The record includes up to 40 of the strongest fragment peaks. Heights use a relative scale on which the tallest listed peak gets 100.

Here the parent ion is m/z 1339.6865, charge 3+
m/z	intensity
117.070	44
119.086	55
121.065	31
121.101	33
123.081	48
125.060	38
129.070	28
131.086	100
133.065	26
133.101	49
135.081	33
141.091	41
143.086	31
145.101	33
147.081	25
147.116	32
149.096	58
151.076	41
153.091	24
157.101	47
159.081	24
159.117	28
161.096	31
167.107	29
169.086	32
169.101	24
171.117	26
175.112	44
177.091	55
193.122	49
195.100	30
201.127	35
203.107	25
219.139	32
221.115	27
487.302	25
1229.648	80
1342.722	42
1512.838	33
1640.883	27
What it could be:
1. ASLEGNLAETENRYC(+57.02)VQLSQIQGLIGSVEEQLAQLR	60%
Measured neutral mass: 4016.038 Da
Fragment assignments:
| m/z | ion |
|---|---|
| 487.302 | y(4) |
| 1229.648 | y(11) |
| 1342.722 | y(12) |
| 1512.838 | y(14) |
| 1640.883 | y(15) |

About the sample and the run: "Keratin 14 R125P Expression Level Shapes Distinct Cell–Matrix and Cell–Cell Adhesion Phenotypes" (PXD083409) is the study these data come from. Sample origin: Homo sapiens. Sample conditions: material: integrin adhesion complexes from keratinocytes; time: 72 h culture; extract: DTBP-crosslinked integrin adhesion complex isolation, in-gel trypsin digestion. enzyme=trypsin. The spectra were recorded on Q Exactive HF.